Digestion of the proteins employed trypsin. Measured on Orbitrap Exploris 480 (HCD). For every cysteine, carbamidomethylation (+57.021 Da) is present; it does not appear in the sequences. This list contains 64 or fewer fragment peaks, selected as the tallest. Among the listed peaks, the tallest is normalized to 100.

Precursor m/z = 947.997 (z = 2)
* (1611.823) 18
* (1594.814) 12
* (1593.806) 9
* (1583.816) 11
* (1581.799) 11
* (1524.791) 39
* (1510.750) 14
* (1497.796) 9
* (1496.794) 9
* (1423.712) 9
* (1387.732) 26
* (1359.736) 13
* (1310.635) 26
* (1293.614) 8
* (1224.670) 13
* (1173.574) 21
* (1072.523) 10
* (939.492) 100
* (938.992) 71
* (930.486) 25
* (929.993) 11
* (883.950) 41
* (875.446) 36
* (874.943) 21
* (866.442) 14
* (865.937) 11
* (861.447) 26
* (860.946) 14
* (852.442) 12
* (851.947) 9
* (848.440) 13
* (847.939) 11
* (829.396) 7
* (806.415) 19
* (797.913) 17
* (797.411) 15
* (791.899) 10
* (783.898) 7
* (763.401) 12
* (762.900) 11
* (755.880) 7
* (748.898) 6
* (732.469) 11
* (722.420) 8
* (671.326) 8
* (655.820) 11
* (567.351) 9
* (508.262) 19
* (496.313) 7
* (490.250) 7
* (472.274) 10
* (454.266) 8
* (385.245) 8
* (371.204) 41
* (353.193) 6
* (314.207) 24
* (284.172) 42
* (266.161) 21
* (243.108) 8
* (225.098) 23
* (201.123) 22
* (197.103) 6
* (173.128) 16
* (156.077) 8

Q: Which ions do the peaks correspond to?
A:
- p-NH3 2+, 939.492
- p-H2O 2+, 938.992
- y2, 284.172
- y3, 371.204
- b14, 1524.791
- b16 2+ iso1, 875.446
- y11, 1310.635
- b13, 1387.732
- b3, 314.207
- int(HS), 225.098
- b2, 201.123
- b16 2+, 874.943
- y2-H2O, 266.161
- y10, 1173.574
- b15 2+, 806.415
- y4, 508.262
- b15, 1611.823
- b15-H2O 2+ iso1, 797.913
- a2, 173.128
- b15-H2O 2+, 797.411
- b16-H2O 2+ iso1, 866.442
- y13, 1510.750
- y15 2+ iso1, 848.440
- a13, 1359.736
- b12, 1224.670
- b15-H2O iso1, 1594.814
- b14 2+ iso1, 763.401
- b16-H2O 2+, 865.937
- y14, 1581.799
- y11 2+, 655.820
- b14 2+, 762.900
- y15 2+, 847.939
- y9, 1072.523
- b5, 472.274
- a14 iso1, 1497.796
- b15-H2O, 1593.806
- a14, 1496.794
- y12, 1423.712
- b6-H2O, 567.351
- b5-H2O, 454.266
- b7, 722.420
- y11-NH3, 1293.614
- y5, 671.326
- b4, 385.245
- y13 2+, 755.880
- y7, 829.396
- y4-H2O, 490.250
- y3-H2O, 353.193
- int(HS-CO), 197.103

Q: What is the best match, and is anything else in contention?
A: SLLASLHTSRSAYHSHK [firm]

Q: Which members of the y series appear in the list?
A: y2, y3, y4, y5, y7, y9, y10, y11, y12, y13, y14 and y15.

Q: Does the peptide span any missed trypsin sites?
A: Yes: after R10 (1 in all).

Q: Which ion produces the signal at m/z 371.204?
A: The ion observed at m/z 371.204 is y3. It represents the last 3 residues (SHK), charge 1+.

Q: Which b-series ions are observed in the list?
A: b2, b3, b4, b5, b7, b12, b13, b14, b15 and b16.